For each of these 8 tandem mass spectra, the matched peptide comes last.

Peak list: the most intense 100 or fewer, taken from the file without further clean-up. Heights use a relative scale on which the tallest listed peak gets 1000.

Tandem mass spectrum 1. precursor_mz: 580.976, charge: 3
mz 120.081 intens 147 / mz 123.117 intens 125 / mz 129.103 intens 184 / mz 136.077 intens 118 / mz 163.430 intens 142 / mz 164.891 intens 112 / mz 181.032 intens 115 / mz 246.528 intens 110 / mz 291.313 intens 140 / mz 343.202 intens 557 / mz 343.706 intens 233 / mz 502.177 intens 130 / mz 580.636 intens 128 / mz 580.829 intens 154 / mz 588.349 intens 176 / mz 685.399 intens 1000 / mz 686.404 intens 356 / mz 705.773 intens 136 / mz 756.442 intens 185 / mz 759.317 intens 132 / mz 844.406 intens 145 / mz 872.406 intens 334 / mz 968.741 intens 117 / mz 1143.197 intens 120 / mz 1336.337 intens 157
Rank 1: DKLDDDGIIAPGIRVSG
Confidence in the match: 90%
Annotation: 685.399 y7, 343.202 y7++, 686.404 y7 iso1, 872.406 b8, 343.706 y7++ iso1, 756.442 y8, 588.349 y6, 844.406 a8, 759.317 b7

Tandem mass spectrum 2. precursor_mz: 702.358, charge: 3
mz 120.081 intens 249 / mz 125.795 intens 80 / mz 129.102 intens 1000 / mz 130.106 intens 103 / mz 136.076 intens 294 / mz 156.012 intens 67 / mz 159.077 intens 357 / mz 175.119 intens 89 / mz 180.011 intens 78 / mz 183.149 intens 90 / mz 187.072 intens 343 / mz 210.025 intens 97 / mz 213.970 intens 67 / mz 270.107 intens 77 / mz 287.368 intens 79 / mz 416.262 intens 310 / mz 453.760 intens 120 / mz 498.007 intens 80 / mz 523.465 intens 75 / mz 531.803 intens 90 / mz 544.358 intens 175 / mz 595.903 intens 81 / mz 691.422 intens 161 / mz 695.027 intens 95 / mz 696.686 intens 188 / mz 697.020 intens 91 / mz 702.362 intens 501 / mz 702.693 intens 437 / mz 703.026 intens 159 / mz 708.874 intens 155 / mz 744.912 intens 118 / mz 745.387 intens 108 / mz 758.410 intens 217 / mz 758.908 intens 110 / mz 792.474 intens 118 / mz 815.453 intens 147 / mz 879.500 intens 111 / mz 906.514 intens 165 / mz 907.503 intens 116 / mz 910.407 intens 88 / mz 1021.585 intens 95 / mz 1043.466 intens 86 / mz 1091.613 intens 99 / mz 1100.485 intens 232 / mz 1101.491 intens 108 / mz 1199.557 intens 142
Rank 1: DDIERAIDDGVNTFKGIAR
Confidence in the match: 90%
Annotation: 702.362 prec+++, 702.693 prec+++ iso1, 416.262 y4, 120.081 imm. F, 1100.485 b10, 696.686 prec-NH3+++, 544.358 y5, 906.514 y8, 691.422 y6, 703.026 prec+++ iso2, 1199.557 b11, 453.760 y8++, 792.474 y7, 1101.491 b10 iso1, 697.020 prec-NH3+++ iso1, 531.803 y10++, 175.119 y1, 1043.466 b9

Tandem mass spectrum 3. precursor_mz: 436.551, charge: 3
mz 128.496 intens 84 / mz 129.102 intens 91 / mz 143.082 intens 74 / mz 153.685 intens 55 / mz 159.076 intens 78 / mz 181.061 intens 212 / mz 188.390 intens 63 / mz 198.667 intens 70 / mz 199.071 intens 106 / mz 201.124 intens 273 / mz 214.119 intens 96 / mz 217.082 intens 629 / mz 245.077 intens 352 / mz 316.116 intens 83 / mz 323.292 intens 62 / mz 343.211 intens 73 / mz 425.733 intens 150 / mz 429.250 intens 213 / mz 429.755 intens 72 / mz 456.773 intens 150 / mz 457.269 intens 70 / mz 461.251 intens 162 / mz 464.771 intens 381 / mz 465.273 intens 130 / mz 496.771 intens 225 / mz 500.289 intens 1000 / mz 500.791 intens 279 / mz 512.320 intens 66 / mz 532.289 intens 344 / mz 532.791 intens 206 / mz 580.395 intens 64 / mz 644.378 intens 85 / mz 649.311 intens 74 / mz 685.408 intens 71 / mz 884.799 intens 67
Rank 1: DEAAAALTRM(+15.99)RS
Confidence in the match: 90%
Annotation: 500.289 y10-CH4SO++, 217.082 a2, 464.771 y9-CH4SO++, 245.077 b2, 532.289 y10++, 500.791 y10-CH4SO++ iso1, 496.771 y9++, 429.250 y8-CH4SO++, 532.791 y10++ iso1, 461.251 y8++, 425.733 y7++, 465.273 y9-CH4SO++ iso1, 214.119 AAA internal, 316.116 b3, 649.311 y5-NH3, 429.755 y8-CH4SO++ iso1

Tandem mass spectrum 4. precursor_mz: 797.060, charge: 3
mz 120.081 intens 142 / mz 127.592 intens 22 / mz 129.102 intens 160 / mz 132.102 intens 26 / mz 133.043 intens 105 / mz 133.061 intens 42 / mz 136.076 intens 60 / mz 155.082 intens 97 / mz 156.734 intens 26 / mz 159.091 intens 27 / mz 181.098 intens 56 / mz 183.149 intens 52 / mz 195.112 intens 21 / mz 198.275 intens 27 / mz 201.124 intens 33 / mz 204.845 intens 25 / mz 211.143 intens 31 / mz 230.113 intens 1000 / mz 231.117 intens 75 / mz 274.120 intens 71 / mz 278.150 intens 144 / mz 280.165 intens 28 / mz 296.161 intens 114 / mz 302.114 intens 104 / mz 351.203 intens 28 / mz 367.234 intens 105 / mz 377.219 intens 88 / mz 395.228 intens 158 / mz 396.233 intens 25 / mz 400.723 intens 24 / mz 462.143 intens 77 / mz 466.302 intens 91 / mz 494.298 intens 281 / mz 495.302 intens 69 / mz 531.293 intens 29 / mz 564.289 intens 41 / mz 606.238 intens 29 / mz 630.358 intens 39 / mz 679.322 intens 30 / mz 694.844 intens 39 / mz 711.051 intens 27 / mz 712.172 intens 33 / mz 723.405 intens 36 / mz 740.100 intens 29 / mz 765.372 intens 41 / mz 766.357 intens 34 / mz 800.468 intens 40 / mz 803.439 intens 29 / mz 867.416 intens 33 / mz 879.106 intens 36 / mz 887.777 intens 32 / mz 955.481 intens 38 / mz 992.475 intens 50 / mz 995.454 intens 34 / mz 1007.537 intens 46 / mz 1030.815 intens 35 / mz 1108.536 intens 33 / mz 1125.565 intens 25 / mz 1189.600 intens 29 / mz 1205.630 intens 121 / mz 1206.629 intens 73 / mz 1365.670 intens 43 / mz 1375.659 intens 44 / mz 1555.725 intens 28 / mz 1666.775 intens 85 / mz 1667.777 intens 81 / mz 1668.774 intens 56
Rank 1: DWC(+57.02)PTGFKVGINYQPPTVVPGG
Confidence in the match: 90%
Annotation: 230.113 y3, 494.298 PPTVV internal, 395.228 PPTV internal, 278.150 PPT-H2O internal, 120.081 imm. F, 296.161 PPT internal, 133.043 imm. C(cam), 302.114 b2, 1666.775 b14, 1667.777 b14 iso1, 462.143 b3, 231.117 y3 iso1, 274.120 a2, 495.302 PPTVV internal iso1, 136.076 imm. Y, 1668.774 b14 iso2, 1375.659 b12, 133.061 y2, 630.358 PTGFKV internal, 723.405 y8, 679.322 b12-H2O++, 531.293 PTGFK internal, 159.091 imm. W, 396.233 PPTV internal iso1

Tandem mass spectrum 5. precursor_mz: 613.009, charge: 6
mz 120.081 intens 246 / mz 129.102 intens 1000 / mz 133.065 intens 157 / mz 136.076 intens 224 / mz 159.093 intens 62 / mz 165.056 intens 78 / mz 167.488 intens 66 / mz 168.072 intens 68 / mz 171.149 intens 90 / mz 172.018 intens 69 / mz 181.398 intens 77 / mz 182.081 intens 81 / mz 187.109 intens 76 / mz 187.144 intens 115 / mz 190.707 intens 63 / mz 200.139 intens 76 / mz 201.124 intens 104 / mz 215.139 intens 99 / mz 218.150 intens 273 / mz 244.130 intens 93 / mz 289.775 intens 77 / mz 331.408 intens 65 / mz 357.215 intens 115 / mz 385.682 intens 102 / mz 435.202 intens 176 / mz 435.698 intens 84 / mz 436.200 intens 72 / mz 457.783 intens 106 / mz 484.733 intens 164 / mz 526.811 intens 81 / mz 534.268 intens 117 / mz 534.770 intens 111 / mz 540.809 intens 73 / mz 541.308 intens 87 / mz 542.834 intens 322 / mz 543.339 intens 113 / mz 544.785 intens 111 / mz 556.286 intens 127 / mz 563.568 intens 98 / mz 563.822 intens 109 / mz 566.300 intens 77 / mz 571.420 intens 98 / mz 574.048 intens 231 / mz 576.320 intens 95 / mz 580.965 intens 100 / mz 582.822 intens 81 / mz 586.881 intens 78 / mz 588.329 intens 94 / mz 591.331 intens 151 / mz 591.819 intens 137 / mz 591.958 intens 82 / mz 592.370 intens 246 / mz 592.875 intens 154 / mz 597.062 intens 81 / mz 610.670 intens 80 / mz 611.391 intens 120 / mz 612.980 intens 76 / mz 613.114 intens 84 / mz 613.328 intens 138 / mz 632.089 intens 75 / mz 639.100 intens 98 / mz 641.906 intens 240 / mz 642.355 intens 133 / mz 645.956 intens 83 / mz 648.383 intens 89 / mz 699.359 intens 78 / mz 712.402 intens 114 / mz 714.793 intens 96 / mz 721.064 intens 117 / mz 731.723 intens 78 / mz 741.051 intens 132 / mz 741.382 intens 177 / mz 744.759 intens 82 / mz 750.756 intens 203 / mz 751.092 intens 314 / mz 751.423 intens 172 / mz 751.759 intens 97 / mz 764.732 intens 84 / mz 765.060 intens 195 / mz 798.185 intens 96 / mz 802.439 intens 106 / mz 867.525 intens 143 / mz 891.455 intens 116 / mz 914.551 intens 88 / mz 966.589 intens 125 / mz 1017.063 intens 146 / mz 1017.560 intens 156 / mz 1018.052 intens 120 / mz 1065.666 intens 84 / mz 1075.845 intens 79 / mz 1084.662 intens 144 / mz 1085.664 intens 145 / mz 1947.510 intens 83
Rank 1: DKLKPQEQLTLEPYERDHAVVVGIFRPPAKKA
Confidence in the match: 90%
Annotation: 542.834 y10++, 751.092 y20+++ iso1, 218.150 y2, 592.370 y11++, 120.081 imm. F, 641.906 y12++, 136.076 imm. Y, 750.756 y20+++, 765.060 b19+++ iso1, 741.382 b18+++ iso1, 751.423 y20+++ iso2, 592.875 y11++ iso1, 591.331 b10++, 1085.664 y10 iso1, 1084.662 y10, 741.051 b18+++, 611.391 y6, 357.215 b3, 712.402 b12++, 543.339 y10++ iso1, 457.783 y8++, 201.124 y2-NH3, 751.759 y20+++ iso3, 244.130 b2, 914.551 y8, 541.308 b9++ iso1, 764.732 b19+++, 582.822 b10-NH3++, 200.139 y2-H2O, 540.809 b9++

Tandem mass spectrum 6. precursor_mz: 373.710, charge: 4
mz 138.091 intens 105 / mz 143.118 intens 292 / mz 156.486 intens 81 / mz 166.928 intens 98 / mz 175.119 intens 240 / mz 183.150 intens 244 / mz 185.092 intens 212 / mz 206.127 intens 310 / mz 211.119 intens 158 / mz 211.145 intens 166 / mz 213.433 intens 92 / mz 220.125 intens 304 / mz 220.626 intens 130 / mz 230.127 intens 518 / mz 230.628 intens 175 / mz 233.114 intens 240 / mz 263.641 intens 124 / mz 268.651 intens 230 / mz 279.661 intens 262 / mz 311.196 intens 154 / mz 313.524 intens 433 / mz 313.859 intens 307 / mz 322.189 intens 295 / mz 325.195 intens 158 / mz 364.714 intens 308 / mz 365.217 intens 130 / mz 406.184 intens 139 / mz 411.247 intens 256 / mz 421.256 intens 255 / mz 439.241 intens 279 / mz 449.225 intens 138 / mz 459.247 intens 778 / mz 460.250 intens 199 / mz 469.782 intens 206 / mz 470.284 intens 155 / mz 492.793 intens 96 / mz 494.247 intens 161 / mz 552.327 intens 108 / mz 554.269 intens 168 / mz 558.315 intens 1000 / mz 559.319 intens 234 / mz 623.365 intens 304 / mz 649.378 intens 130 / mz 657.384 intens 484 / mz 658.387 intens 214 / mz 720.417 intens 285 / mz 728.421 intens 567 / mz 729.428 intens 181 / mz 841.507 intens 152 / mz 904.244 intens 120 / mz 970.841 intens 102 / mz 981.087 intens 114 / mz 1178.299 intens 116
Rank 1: DPGRGAPLAVVHFR
Confidence in the match: 99%
Annotation: 558.315 y4, 459.247 y3, 728.421 y6, 230.127 y3++, 657.384 y5, 313.524 y8+++, 364.714 y6++, 313.859 y8+++ iso1, 322.189 y2, 439.241 PGRGA internal, 279.661 y4++, 421.256 y7++, 183.150 PL-CO internal, 233.114 b5-H2O++, 175.119 y1, 559.319 y4 iso1, 658.387 y5 iso1, 185.092 a2, 469.782 y8++, 460.250 y3 iso1, 729.428 y6 iso1, 230.628 y3++ iso1, 554.269 b6, 211.145 PL internal, 470.284 y8++ iso1, 841.507 y7, 365.217 y6++ iso1

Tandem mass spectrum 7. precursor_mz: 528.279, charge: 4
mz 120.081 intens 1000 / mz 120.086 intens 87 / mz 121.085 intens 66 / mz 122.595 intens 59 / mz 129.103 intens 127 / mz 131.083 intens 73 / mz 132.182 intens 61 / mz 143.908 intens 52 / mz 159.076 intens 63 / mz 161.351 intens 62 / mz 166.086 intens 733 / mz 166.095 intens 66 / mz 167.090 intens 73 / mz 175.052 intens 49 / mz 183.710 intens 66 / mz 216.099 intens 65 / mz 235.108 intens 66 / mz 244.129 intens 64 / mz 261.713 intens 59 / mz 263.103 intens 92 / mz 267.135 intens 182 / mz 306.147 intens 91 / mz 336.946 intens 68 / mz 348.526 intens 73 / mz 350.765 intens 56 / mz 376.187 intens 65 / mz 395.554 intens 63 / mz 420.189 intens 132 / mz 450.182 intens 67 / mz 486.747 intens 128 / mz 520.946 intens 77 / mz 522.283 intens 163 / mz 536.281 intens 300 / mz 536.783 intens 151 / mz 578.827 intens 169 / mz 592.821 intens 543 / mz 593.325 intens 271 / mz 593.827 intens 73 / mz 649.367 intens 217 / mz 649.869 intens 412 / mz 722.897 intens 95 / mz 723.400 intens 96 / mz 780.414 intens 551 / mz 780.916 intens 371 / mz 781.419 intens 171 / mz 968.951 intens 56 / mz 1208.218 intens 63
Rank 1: DKKGSGERNVLIFDLGGGTF
Confidence in the match: 90%
Annotation: 120.081 imm. F, 166.086 y1, 780.414 b14++, 592.821 b11++, 780.916 b14++ iso1, 536.281 b10++, 593.325 b11++ iso1, 649.367 b12++, 267.135 y2, 781.419 b14++ iso2, 536.783 b10++ iso1, 420.189 y5-H2O, 486.747 b9++, 723.400 b13++ iso1, 722.897 b13++, 263.103 FD internal, 306.147 y3-H2O, 131.083 GT-CO internal, 167.090 y1 iso1, 593.827 b11++ iso2, 121.085 imm. F iso1, 235.108 FD-CO internal, 376.187 IFD internal, 216.099 GGT internal, 244.129 b2, 159.076 GT internal, 395.554 b11+++

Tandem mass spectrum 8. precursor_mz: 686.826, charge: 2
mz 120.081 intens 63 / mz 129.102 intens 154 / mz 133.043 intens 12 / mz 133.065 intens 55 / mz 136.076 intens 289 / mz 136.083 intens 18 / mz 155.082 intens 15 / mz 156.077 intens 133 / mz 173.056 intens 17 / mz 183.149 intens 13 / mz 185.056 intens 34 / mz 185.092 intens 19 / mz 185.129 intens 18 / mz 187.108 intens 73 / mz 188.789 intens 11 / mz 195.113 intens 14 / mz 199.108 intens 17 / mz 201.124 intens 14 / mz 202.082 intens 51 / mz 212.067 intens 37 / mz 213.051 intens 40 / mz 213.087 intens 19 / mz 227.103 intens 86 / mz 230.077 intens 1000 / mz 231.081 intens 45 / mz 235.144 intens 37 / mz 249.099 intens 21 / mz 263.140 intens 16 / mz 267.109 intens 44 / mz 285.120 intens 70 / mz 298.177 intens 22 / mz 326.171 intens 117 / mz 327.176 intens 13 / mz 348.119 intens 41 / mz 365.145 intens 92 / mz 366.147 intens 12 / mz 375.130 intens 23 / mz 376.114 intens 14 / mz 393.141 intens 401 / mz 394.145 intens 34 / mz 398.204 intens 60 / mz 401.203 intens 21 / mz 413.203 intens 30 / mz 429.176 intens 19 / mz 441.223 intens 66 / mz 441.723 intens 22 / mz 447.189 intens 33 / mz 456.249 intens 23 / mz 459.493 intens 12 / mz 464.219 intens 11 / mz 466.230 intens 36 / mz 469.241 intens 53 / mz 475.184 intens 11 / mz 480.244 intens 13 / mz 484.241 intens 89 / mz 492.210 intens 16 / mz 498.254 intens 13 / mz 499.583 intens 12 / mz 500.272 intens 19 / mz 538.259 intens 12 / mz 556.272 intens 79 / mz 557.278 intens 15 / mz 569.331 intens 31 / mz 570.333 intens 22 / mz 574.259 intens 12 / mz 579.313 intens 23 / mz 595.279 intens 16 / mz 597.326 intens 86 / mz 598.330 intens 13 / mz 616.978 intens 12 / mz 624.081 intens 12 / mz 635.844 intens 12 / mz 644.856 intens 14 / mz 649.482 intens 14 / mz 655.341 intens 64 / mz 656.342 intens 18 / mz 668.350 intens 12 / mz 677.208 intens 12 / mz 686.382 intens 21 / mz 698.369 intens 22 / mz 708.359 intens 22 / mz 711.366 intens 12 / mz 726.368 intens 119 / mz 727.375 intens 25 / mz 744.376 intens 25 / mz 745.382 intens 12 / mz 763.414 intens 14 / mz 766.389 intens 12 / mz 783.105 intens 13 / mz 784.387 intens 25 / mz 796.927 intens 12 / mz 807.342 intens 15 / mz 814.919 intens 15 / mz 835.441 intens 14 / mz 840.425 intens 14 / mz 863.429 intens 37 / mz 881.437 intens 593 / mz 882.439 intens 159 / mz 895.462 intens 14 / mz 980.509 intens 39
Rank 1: DNYVPEVSALEH
Confidence in the match: 99%
Annotation: 230.077 b2, 881.437 y8, 393.141 b3, 136.076 imm. Y, 882.439 y8 iso1, 156.077 y1, 326.171 VPE internal, 365.145 a3, 484.241 PEVSA internal, 227.103 PE internal, 597.326 PEVSAL internal, 556.272 y5, 187.108 VS internal, 285.120 y2, 441.223 y8++, 655.341 y6, 398.204 y3, 469.241 y4, 202.082 a2, 231.081 b2 iso1, 267.109 y2-H2O, 213.051 b2-NH3, 980.509 y9, 235.144 YV-CO internal, 863.429 y8-H2O, 212.067 b2-H2O, 394.145 b3 iso1, 413.203 PEVS internal, 784.387 y7, 375.130 b3-H2O, 441.723 y8++ iso1, 401.203 SALE internal, 185.129 AL internal, 656.342 y6 iso1, 199.108 PE-CO internal, 492.210 b4, 263.140 YV internal, 557.278 y5 iso1, 376.114 b3-NH3, 327.176 VPE internal iso1, 598.330 PEVSAL internal iso1, 366.147 a3 iso1, 538.259 y5-H2O, 475.184 b4-NH3

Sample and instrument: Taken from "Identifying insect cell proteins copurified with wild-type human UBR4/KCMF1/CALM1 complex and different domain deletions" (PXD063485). Source species: Trichoplusia ni. Sample details: strain: High Five cells; material: purified recombinant human UBR4/KCMF1/CALM1 complex with copurified insect proteins; extract: HisTrap affinity and size-exclusion purification. Protein cleavage by Asp-N. These are HCD spectra acquired on Orbitrap Exploris 480.